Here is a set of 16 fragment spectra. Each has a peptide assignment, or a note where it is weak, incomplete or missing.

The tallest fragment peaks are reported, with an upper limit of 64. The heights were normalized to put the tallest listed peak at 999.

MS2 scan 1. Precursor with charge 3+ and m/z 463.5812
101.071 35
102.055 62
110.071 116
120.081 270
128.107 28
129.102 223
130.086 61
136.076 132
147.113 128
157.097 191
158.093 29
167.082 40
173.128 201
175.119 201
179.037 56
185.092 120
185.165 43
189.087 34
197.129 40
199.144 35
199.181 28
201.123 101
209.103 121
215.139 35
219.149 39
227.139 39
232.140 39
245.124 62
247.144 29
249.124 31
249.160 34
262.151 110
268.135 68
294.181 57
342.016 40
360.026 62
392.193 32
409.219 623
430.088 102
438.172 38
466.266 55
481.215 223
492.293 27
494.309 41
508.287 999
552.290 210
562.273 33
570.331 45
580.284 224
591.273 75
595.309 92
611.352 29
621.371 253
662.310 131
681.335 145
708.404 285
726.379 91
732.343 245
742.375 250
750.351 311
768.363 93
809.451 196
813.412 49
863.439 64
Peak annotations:
| m/z | ion |
|---|---|
| 101.07 | immonium Q |
| 110.07 | immonium H |
| 120.08 | immonium F |
| 129.10 | GV-CO internal |
| 157.10 | GV internal |
| 158.09 | y1-NH3 |
| 173.13 | VT-CO internal |
| 175.12 | y1 |
| 189.09 | TS internal |
| 201.12 | VT internal |
| 209.10 | b2 |
| 219.15 | VF-CO internal |
| 245.12 | y2-NH3 |
| 247.14 | VF internal |
| 262.15 | y2 |
| 392.19 | y3-NH3 |
| 409.22 | y3 |
| 481.22 | b5 |
| 508.29 | y4 |
| 552.29 | a6 |
| 562.27 | b6-H2O |
| 580.28 | b6 |
| 621.37 | y5 |
| 681.34 | b7 |
| 708.40 | y6 |
| 750.35 | b8-H2O |
| 768.36 | b8 |
| 809.45 | y7 |
| 863.44 | b9-H2O |
ID: AHSQGVTSLVFSR
Estimated confidence: weak
Not ruled out: AHSQGVTSIVFSR - weak
These differ only by I and L, which have the same mass.
Precursor neutral mass: 1387.722 Da

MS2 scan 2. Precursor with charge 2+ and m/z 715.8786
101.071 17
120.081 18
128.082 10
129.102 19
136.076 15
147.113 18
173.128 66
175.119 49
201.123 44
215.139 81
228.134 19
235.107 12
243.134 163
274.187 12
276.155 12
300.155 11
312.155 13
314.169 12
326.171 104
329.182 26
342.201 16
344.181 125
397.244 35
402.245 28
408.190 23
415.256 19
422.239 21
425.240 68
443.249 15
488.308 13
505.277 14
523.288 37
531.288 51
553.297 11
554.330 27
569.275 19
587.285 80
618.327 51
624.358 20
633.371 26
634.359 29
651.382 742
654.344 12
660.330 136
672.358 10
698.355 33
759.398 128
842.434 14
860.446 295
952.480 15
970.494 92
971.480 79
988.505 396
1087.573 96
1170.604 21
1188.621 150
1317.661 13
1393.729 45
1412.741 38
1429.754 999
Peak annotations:
| m/z | ion |
|---|---|
| 101.07 | immonium Q |
| 173.13 | TV-CO internal |
| 175.12 | y1 |
| 201.12 | TV internal |
| 215.14 | a2 |
| 228.13 | VQ internal |
| 243.13 | b2 |
| 274.19 | y2 |
| 326.17 | b3-H2O |
| 329.18 | TVQ internal |
| 344.18 | b3 |
| 402.25 | y3 |
| 415.26 | a4 |
| 425.24 | b4-H2O |
| 443.25 | b4 |
| 531.29 | y4 |
| 553.30 | b5-H2O |
| 654.34 | b6-H2O |
| 660.33 | y5 |
| 672.36 | b6 |
| 759.40 | y6 |
| 842.43 | y7-H2O |
| 860.45 | y7 |
| 970.49 | y8-H2O |
| 971.48 | y8-NH3 |
| 988.51 | y8 |
| 1087.57 | y9 |
| 1170.60 | y10-H2O |
| 1188.62 | y10 |
| 1317.66 | y11 |
ID: LETVQTVEEQVR
Estimated confidence: very strong
Not ruled out: nothing close
Explained intensity: 49%
Bonds covered: 11 of 11
Precursor neutral mass: 1429.743 Da

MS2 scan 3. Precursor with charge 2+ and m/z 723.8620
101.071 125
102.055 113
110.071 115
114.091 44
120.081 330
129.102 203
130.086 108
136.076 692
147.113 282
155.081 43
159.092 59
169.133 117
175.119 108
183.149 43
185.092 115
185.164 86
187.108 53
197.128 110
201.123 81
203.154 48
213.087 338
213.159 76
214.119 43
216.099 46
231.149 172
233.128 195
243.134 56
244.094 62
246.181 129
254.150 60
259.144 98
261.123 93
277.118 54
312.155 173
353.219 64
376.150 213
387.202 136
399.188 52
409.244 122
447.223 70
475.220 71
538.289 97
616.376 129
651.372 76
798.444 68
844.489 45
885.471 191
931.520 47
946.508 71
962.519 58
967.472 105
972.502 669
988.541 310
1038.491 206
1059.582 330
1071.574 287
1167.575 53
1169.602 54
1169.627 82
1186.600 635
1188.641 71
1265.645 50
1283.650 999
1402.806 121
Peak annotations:
| m/z | ion |
|---|---|
| 102.06 | immonium E |
| 120.08 | immonium F |
| 129.10 | y1-H2O |
| 130.09 | y1-NH3 |
| 136.08 | immonium Y |
| 147.11 | y1 |
| 185.09 | PD-CO internal |
| 187.11 | VS internal |
| 213.09 | PD internal |
| 233.13 | a2 |
| 243.13 | LE internal |
| 246.18 | y2 |
| 261.12 | b2 |
| 312.16 | PDV internal |
| 376.15 | b3 |
| 399.19 | PDVS internal |
| 409.24 | y3 |
| 447.22 | a4 |
| 475.22 | b4 |
| 538.29 | y4 |
| 651.37 | y5 |
| 798.44 | y6 |
| 885.47 | y7 |
| 972.50 | y8 |
| 1071.57 | y9 |
| 1186.60 | y10 |
| 1265.65 | y11-H2O |
| 1283.65 | y11 |
ID: YPDVSSFLEYVK
Estimated confidence: very strong
Not ruled out: nothing close
Explained intensity: 65%
Bonds covered: 11 of 11
Precursor neutral mass: 1445.709 Da

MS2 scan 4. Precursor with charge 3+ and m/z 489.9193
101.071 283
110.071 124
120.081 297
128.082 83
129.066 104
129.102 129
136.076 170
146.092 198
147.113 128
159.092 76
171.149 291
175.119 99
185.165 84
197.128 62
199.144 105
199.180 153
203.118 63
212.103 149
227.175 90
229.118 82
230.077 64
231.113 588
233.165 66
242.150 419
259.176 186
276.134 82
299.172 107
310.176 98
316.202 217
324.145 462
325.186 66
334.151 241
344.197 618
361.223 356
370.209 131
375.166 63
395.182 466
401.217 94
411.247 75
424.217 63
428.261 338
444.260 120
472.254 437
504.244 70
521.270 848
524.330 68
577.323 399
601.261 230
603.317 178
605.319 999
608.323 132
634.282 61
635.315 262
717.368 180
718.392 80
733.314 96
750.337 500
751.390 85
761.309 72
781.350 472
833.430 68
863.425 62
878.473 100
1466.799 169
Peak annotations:
| m/z | ion |
|---|---|
| 110.07 | immonium H |
| 129.10 | y1-H2O |
| 136.08 | immonium Y |
| 147.11 | y1 |
| 159.09 | immonium W |
| 310.18 | y2 |
| 324.15 | b2 |
| 375.17 | PNY internal |
| 395.18 | b3 |
| 424.22 | y3 |
| 504.24 | y4-NH3 |
| 521.27 | y4 |
| 577.32 | a5 |
| 605.32 | b5 |
| 635.32 | y5 |
| 733.31 | y6-NH3 |
| 750.34 | y6 |
| 833.43 | b7 |
| 863.43 | y7 |
ID: WHAPLIDNPNYK
Estimated confidence: very strong
Not ruled out: nothing close
Explained intensity: 38%
Bonds covered: 9 of 11
Precursor neutral mass: 1466.736 Da

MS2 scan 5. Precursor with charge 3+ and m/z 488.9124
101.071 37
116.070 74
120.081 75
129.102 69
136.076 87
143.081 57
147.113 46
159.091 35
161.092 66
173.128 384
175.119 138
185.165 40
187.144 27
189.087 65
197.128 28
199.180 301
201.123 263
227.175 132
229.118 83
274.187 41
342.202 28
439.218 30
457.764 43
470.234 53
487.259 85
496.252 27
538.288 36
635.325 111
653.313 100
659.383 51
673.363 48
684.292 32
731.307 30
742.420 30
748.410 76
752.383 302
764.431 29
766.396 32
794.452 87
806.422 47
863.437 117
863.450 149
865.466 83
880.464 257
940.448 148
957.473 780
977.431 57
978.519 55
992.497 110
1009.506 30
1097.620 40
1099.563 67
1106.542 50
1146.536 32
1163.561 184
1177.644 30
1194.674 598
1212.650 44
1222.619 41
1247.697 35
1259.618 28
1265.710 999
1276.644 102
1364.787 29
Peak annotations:
| m/z | ion |
|---|---|
| 159.09 | immonium W |
| 161.09 | a2 |
| 175.12 | y1 |
| 189.09 | b2 |
| 659.38 | y5 |
| 742.42 | y6-CH4SO |
| 806.42 | y6 |
| 992.50 | y7 |
| 1099.56 | y9-CH4SO |
| 1106.54 | y8 |
| 1146.54 | y9-NH3 |
| 1163.56 | y9 |
| 1212.65 | y10-CH4SO |
| 1259.62 | y10-NH3 |
| 1276.64 | y10 |
ID: STLGNWM(ox)NEIKR
Estimated confidence: strong
Not ruled out: nothing close
Explained intensity: 14%
Bonds covered: 7 of 11
Precursor neutral mass: 1463.715 Da

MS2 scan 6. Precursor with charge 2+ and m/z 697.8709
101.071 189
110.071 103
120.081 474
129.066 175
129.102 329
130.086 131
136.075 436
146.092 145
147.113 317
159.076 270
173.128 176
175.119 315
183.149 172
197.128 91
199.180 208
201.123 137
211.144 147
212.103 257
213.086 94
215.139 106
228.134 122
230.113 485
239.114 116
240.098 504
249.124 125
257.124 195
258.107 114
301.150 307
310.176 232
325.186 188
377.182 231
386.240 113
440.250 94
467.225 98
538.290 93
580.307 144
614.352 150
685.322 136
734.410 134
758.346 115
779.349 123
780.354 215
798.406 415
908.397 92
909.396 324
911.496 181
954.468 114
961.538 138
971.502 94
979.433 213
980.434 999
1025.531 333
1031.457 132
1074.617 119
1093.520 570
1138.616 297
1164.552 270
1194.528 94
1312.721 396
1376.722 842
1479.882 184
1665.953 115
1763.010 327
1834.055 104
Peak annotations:
| m/z | ion |
|---|---|
| 101.07 | a1 |
| 129.10 | y1-H2O |
| 130.09 | y1-NH3 |
| 136.08 | immonium Y |
| 147.11 | y1 |
| 239.11 | b2-H2O |
| 240.10 | b2-NH3 |
| 257.12 | b2 |
| 310.18 | y2 |
| 467.23 | b4-NH3 |
| 538.29 | y4 |
| 580.31 | b5-NH3 |
| 685.32 | y5 |
| 734.41 | y6-CH4SO |
| 798.41 | y6 |
| 911.50 | y7 |
| 954.47 | b8-H2O |
| 961.54 | y8-CH4SO |
| 1025.53 | y8 |
| 1074.62 | y9-CH4SO |
| 1138.62 | y9 |
ID: QQLNLLM(ox)DLYK
Estimated confidence: very strong
Not ruled out: nothing close
Explained intensity: 32%
Bonds covered: 8 of 10
Precursor neutral mass: 1393.727 Da

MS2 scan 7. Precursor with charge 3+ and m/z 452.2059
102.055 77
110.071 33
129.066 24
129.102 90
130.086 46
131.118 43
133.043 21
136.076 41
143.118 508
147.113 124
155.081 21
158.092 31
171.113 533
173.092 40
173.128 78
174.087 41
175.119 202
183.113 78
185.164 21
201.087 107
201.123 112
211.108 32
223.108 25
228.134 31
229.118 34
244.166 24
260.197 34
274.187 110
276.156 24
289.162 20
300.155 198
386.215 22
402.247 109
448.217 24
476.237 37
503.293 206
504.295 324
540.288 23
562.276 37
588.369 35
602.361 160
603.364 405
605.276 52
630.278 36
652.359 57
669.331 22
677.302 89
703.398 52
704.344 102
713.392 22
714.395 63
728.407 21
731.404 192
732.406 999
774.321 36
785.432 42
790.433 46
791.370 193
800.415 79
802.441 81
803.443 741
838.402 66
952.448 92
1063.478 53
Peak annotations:
| m/z | ion |
|---|---|
| 102.06 | immonium E |
| 110.07 | immonium H |
| 133.04 | immonium C(cam) |
| 158.09 | y1-NH3 |
| 175.12 | y1 |
| 274.19 | y2 |
| 448.22 | y7++ |
| 540.29 | y4 |
| 669.33 | y5 |
| 952.45 | y8 |
| 1063.48 | y9-H2O |
ID: LC(cam)EGPEEHEVR
Estimated confidence: strong
Not ruled out: nothing close
Explained intensity: 9%
Bonds covered: 6 of 10
Precursor neutral mass: 1353.596 Da

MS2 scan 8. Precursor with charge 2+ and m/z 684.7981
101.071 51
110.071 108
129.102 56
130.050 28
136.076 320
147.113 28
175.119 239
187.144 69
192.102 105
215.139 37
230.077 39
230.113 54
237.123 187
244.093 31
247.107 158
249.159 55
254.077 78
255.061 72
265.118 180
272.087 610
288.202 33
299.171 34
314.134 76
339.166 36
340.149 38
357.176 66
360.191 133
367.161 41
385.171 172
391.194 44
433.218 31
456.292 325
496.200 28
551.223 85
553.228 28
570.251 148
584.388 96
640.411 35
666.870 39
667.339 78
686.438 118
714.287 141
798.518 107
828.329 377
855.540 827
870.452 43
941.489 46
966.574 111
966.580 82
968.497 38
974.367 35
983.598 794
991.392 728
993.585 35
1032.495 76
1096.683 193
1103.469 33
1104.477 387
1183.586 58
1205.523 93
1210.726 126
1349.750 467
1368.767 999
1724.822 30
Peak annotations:
| m/z | ion |
|---|---|
| 136.08 | immonium Y |
| 175.12 | y1 |
| 237.12 | a2 |
| 247.11 | b2-H2O |
| 265.12 | b2 |
| 360.19 | b3-H2O |
| 391.19 | y3 |
| 496.20 | y7++ |
| 551.22 | y4 |
| 714.29 | y5 |
| 828.33 | y6 |
| 974.37 | y7-NH3 |
| 991.39 | y7 |
| 1104.48 | y8 |
| 1205.52 | y9 |
ID: YTIYNYC(cam)TDR
Estimated confidence: very strong
Not ruled out: nothing close
Explained intensity: 31%
Bonds covered: 8 of 9
Precursor neutral mass: 1367.582 Da

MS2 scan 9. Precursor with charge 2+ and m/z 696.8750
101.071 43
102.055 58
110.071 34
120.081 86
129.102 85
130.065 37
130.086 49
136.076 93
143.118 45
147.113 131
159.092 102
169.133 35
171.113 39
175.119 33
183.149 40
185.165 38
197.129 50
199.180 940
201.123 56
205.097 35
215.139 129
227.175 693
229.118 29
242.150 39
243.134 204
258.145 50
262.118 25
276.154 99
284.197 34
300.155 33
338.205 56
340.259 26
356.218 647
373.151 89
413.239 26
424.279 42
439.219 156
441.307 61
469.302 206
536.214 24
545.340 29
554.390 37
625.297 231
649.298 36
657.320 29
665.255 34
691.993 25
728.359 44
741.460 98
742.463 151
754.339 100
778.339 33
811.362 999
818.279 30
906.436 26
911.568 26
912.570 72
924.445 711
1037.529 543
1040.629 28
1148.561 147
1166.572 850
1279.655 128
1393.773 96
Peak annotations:
| m/z | ion |
|---|---|
| 102.06 | immonium E |
| 129.10 | y1-H2O |
| 130.09 | y1-NH3 |
| 136.08 | immonium Y |
| 143.12 | LG-CO internal |
| 147.11 | y1 |
| 159.09 | immonium W |
| 171.11 | LG internal |
| 199.18 | a2 |
| 215.14 | LE-CO internal |
| 227.18 | b2 |
| 243.13 | LE internal |
| 258.15 | y2-H2O |
| 276.15 | y2 |
| 284.20 | LLG internal |
| 300.16 | LGE internal |
| 338.21 | b3-H2O |
| 356.22 | b3 |
| 373.15 | GEW internal |
| 413.24 | ELLG internal |
| 439.22 | y3 |
| 441.31 | a4 |
| 469.30 | b4 |
| 536.21 | GEWY internal |
| 625.30 | y4 |
| 754.34 | y5 |
| 811.36 | y6 |
| 906.44 | y7-H2O |
| 924.45 | y7 |
| 1037.53 | y8 |
| 1148.56 | y9-H2O |
| 1166.57 | y9 |
| 1279.66 | y10 |
ID: LLELLGEWYEK
Estimated confidence: very strong
Not ruled out: nothing close
Explained intensity: 85%
Bonds covered: 10 of 10
Precursor neutral mass: 1391.735 Da

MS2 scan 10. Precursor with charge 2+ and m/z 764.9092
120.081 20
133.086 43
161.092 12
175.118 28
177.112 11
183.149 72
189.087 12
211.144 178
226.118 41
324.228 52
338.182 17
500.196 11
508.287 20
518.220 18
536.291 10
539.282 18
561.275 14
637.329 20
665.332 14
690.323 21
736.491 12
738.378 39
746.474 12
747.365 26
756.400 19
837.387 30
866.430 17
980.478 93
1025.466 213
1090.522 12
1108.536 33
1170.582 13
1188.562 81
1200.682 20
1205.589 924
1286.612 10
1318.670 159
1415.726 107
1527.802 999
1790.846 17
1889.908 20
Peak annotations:
| m/z | ion |
|---|---|
| 175.12 | y1 |
| 183.15 | a2 |
| 211.14 | b2 |
| 226.12 | PQ internal |
| 324.23 | b3 |
| 338.18 | y2 |
| 508.29 | y4 |
| 637.33 | y5 |
| 738.38 | y6 |
| 756.40 | precursor-NH3++ |
| 866.43 | y7 |
| 980.48 | y8 |
| 1090.52 | y9-H2O |
| 1108.54 | y9 |
| 1188.56 | y10-NH3 |
| 1205.59 | y10 |
| 1318.67 | y11 |
| 1415.73 | y12 |
ID: LPLPQNQTEAVYR
Estimated confidence: very strong
Not ruled out: nothing close
Explained intensity: 55%
Bonds covered: 11 of 12
Precursor neutral mass: 1527.804 Da

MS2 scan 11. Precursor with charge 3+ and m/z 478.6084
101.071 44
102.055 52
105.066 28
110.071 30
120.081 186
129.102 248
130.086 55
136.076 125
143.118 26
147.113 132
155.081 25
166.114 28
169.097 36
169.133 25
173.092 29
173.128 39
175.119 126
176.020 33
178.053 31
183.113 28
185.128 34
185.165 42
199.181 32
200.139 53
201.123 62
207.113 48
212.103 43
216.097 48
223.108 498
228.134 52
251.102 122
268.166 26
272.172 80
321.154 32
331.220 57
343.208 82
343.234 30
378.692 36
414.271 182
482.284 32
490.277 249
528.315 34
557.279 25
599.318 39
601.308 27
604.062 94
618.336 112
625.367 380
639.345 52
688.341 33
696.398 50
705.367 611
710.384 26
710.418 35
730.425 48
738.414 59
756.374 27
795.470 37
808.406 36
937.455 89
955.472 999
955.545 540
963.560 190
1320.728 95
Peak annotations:
| m/z | ion |
|---|---|
| 129.10 | y1-H2O |
| 130.09 | y1-NH3 |
| 147.11 | y1 |
| 200.14 | a2 |
| 228.13 | b2 |
| 268.17 | PAV internal |
| 414.27 | y4 |
| 482.28 | y10++ |
| 528.32 | y5 |
| 625.37 | y6 |
| 639.35 | b6 |
| 696.40 | y7 |
| 710.42 | a7 |
| 738.41 | b7 |
| 795.47 | y8 |
| 963.56 | y10 |
| 1320.73 | y13 |
ID: INDKPAVAPNPGLK
Estimated confidence: very strong
Not ruled out: nothing close
Explained intensity: 25%
Bonds covered: 9 of 13
Precursor neutral mass: 1432.803 Da

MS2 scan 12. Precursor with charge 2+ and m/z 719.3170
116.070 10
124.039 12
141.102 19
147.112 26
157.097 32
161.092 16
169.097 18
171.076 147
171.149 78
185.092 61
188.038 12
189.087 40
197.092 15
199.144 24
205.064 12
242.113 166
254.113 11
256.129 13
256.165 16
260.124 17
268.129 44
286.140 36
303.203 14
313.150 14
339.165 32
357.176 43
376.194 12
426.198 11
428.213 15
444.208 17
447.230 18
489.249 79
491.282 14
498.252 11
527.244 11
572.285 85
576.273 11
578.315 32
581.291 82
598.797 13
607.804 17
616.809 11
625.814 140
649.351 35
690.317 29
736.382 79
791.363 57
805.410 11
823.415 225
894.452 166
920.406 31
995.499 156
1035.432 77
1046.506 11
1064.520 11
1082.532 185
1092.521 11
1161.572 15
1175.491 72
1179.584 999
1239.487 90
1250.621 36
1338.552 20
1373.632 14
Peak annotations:
| m/z | ion |
|---|---|
| 171.15 | a2 |
| 199.14 | b2 |
| 256.17 | b3 |
| 376.19 | y3 |
| 447.23 | y4 |
| 576.27 | y5 |
| 690.32 | y6 |
| 791.36 | y7 |
| 920.41 | y8 |
| 1035.43 | y9 |
| 1175.49 | y11-CH4SO |
| 1239.49 | y11 |
| 1338.55 | y12 |
ID: VVGM(ox)DETNEANSR
Estimated confidence: strong
Not ruled out: nothing close
Explained intensity: 14%
Bonds covered: 10 of 12
Precursor neutral mass: 1436.619 Da

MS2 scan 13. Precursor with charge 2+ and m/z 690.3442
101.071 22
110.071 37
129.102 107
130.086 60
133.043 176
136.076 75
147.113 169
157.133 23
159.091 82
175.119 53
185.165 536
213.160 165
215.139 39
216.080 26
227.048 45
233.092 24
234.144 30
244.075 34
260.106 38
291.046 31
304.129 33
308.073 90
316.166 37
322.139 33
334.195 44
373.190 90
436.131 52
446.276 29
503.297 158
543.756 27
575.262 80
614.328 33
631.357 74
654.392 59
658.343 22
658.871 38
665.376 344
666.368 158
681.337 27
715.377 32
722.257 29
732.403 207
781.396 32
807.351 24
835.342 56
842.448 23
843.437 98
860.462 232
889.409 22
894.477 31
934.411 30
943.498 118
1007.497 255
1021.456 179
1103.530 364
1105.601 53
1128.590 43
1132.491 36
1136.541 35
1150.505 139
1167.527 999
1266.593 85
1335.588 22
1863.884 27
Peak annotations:
| m/z | ion |
|---|---|
| 101.07 | immonium Q |
| 129.10 | y1-H2O |
| 130.09 | y1-NH3 |
| 133.04 | immonium C(cam) |
| 147.11 | y1 |
| 159.09 | immonium W |
| 185.17 | a2 |
| 213.16 | b2 |
| 260.11 | VC(cam) internal |
| 308.07 | C(cam)M(ox) internal |
| 316.17 | y2-NH3 |
| 373.19 | b3 |
| 436.13 | C(cam)M(ox)Q internal |
| 446.28 | y3 |
| 503.30 | y4 |
| 575.26 | y9-H2O++ |
| 614.33 | y5-NH3 |
| 631.36 | y5 |
| 658.34 | precursor-CH4SO++ |
| 681.34 | precursor-H2O++ |
| 715.38 | y6-NH3 |
| 732.40 | y6 |
| 842.45 | y7-H2O |
| 843.44 | y7-NH3 |
| 860.46 | y7 |
| 934.41 | b8 |
| 943.50 | y8-CH4SO |
| 1007.50 | y8 |
| 1103.53 | y9-CH4SO |
| 1150.51 | y9-NH3 |
| 1167.53 | y9 |
| 1266.59 | y10 |
ID: LVC(cam)M(ox)QTQGIWK
Estimated confidence: very strong
Not ruled out: nothing close
Explained intensity: 73%
Bonds covered: 9 of 10
Precursor neutral mass: 1378.674 Da

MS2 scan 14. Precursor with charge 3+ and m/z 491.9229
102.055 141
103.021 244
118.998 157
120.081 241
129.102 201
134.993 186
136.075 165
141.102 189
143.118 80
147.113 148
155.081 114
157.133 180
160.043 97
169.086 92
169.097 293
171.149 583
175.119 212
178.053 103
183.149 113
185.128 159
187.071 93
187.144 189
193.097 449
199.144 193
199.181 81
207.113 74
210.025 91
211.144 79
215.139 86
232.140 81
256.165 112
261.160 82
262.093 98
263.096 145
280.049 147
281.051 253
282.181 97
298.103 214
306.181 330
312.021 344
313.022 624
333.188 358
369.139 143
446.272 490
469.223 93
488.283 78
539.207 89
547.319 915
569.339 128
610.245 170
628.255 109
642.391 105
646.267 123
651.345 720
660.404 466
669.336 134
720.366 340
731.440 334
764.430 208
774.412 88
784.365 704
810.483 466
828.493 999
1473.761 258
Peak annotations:
| m/z | ion |
|---|---|
| 102.06 | a1 |
| 175.12 | y1 |
| 187.07 | b2 |
| 232.14 | y2 |
| 282.18 | PAL internal |
| 298.10 | b3-H2O |
| 333.19 | y3 |
| 369.14 | b4-H2O |
| 446.27 | y4 |
| 547.32 | y5 |
| 628.26 | b7-H2O |
| 642.39 | y6-H2O |
| 646.27 | b7 |
| 660.40 | y6 |
| 731.44 | y7 |
| 810.48 | y8-H2O |
| 828.49 | y8 |
| 1473.76 | precursor |
ID: EGEASTAPALTLTGR
Estimated confidence: very strong
Not ruled out: nothing close
Explained intensity: 37%
Bonds covered: 9 of 14
Precursor neutral mass: 1472.747 Da

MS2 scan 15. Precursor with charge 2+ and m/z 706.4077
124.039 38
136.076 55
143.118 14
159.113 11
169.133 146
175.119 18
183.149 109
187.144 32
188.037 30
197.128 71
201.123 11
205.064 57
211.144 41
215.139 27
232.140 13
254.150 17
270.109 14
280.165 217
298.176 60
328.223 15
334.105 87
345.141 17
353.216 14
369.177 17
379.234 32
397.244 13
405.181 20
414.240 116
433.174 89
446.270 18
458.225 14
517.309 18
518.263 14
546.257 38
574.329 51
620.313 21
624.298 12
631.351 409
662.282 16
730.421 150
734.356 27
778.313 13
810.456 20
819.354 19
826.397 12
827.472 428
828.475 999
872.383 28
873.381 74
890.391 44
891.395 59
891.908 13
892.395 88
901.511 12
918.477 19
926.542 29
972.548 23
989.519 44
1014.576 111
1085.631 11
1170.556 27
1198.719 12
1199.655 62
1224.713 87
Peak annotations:
| m/z | ion |
|---|---|
| 136.08 | immonium Y |
| 175.12 | y1 |
| 232.14 | y2 |
| 620.31 | y5 |
| 734.36 | y6 |
| 918.48 | y8 |
| 989.52 | y9 |
| 1199.66 | y11 |
ID: IVPIAALNPYQGR
Estimated confidence: strong
Not ruled out: nothing close
Explained intensity: 6%
Bonds covered: 7 of 12
Precursor neutral mass: 1410.801 Da

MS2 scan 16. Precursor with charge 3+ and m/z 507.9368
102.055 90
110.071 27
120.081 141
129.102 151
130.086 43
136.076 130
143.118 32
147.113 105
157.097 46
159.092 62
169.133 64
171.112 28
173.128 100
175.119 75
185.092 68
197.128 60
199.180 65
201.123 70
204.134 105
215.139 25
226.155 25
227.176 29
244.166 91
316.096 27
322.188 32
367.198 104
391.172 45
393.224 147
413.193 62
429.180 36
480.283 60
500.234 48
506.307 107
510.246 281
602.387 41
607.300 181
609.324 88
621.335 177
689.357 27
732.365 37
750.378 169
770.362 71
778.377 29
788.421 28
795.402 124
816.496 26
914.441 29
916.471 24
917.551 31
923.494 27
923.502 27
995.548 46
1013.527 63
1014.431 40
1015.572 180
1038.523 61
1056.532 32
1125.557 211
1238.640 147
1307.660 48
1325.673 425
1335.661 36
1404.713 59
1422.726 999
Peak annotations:
| m/z | ion |
|---|---|
| 102.06 | immonium E |
| 129.10 | y1-H2O |
| 130.09 | y1-NH3 |
| 136.08 | immonium Y |
| 147.11 | y1 |
| 157.10 | PS-CO internal |
| 159.09 | immonium W |
| 169.13 | a2 |
| 173.13 | SL-CO internal |
| 185.09 | PS internal |
| 197.13 | b2 |
| 201.12 | SL internal |
| 204.13 | y2 |
| 367.20 | y3 |
| 480.28 | y4 |
| 500.23 | PSLSD internal |
| 609.32 | y5 |
| 778.38 | y6-NH3 |
| 795.40 | y6 |
| 923.50 | y7 |
| 1038.52 | y8 |
| 1125.56 | y9 |
| 1238.64 | y10 |
| 1307.66 | y11-H2O |
| 1325.67 | y11 |
| 1404.71 | y12-H2O |
| 1422.73 | y12 |
ID: VPSLSDKWEIYGK
Estimated confidence: very strong
Not ruled out: nothing close
Explained intensity: 58%
Bonds covered: 12 of 12
Precursor neutral mass: 1520.789 Da

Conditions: Biological source: Nicotiana benthamiana. The sample was digested using trypsin. Fragment m/z values are singly charged equivalents where a charge could be assigned, and as recorded otherwise.